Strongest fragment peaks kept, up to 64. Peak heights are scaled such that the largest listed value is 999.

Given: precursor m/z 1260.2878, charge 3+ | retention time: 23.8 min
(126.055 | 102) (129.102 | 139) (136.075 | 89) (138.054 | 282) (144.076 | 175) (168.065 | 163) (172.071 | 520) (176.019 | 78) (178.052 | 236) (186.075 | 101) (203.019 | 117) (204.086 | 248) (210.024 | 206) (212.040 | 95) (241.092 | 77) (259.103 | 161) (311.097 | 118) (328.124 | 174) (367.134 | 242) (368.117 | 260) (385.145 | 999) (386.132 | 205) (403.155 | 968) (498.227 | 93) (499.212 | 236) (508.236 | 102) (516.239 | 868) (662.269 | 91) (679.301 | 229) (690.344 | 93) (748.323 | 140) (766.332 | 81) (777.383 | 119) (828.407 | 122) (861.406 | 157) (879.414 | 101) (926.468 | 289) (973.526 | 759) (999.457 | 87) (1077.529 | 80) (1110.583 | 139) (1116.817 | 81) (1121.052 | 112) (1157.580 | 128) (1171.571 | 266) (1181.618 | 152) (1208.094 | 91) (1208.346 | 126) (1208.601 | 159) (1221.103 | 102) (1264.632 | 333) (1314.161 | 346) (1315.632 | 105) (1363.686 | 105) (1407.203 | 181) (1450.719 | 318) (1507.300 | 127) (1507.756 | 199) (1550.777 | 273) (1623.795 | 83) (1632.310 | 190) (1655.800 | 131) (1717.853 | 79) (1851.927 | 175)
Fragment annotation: 129.102 -> y1-H2O | 136.075 -> Imm-Y | 144.076 -> a1 | 172.071 -> b1 | 241.092 -> b2-H2O | 259.103 -> b2 | 328.124 -> b3-H2O | 385.145 -> b4-H2O | 386.132 -> b4-NH3 | 403.155 -> b4 | 498.227 -> b5-H2O | 499.212 -> b5-NH3 | 516.239 -> b5 | 662.269 -> b6-NH3 | 679.301 -> b6 | 748.323 -> b7-H2O | 766.332 -> b7 | 828.407 -> y15(2+) | 861.406 -> b8-H2O | 879.414 -> b8 | 926.468 -> y17(2+) | 973.526 -> y9 | 1077.529 -> y20(2+) | 1110.583 -> y10 | 1121.052 -> y21(2+) | 1171.571 -> y22(2+) | 1181.618 -> y11 | 1221.103 -> y23(2+) | 1314.161 -> y25(2+) | 1363.686 -> y26(2+) | 1407.203 -> y27(2+) | 1450.719 -> y28(2+) | 1550.777 -> y30(2+) | 1623.795 -> y31-NH3(2+) | 1632.310 -> y31(2+) | 1655.800 -> y15 | 1851.927 -> y17
Proposed peptide: [Carbamyl]-QSSGLYSLSSVVSVTSSSQPVTC[Carbamidomethyl]NVAHPATNTKVDK (90%)
Monoisotopic mass: 3777.8479 Da
Matched intensity: 70%
Order taken from the database: S3-G4, V12-S13, S17-Q19, P20-V21, T22-V25, P28-K36

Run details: Sample species: Mus musculus. Recorded for this sample: material: testis lysate; treatment: control immunoprecipitation with rabbit IgG. Enzyme used for proteolysis: trypsin. Setup: LTQ Orbitrap Elite, HCD.